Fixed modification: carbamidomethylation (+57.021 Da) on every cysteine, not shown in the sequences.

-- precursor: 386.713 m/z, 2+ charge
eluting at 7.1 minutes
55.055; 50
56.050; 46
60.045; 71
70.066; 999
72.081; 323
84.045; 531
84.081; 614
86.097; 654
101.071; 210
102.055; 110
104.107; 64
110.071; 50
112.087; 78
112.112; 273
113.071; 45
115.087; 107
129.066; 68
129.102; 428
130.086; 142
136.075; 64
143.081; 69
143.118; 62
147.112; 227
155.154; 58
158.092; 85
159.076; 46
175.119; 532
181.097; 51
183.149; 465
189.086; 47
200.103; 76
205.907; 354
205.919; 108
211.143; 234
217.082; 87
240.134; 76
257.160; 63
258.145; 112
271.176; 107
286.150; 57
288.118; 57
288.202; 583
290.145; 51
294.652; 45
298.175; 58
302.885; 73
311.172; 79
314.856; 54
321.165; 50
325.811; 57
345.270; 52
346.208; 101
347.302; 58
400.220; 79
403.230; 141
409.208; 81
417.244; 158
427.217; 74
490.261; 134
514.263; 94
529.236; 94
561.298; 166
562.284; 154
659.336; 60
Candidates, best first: not identified
Neutral mass: 771.411 Da

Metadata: Organism(s): Mus musculus. Sample conditions: treatment: IgG control pull-down. Protease: trypsin. The instrument was Q Exactive, and the fragmentation method was HCD.